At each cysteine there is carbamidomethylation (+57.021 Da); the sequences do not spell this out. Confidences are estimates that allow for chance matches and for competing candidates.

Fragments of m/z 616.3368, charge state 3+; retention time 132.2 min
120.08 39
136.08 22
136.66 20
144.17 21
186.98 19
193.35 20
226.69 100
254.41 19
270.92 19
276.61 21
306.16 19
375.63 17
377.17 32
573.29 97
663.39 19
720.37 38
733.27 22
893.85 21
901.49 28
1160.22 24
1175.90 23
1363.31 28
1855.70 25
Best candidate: MKDLSLGGVLLFPVDDK
Match confidence: probable
Calculated monoisotopic mass: 1845.9910 Da
Source protein: Chromodomain-helicase-DNA-binding protein 1-like (CHD1L, Q86WJ1)
Position in protein: 772-788
Assigned peaks:
120.08,immonium F
377.17,y3
573.29,y5
720.37,y6
901.49,b9

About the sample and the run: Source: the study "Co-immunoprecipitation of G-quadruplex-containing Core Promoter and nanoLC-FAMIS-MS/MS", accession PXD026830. Derived from Homo sapiens. The study asks how G-quadruplex structures in core promoter DNA influence transcription by identifying nuclear proteins that bind a biotin-labeled G4-forming core promoter DNA. Pull-downs with HEK293T nuclear extract were done with or without the G4-stabilizing ligand TMPyP4 (20 µM). The sample: strain: HEK293T; material: nuclear extract; extract: pull-down with biotinylated G4-containing core promoter DNA; treatment: vehicle (DMSO). The proteins were cleaved with trypsin. For these measurements the instrument was Orbitrap Exploris 480 and fragmentation was done by HCD.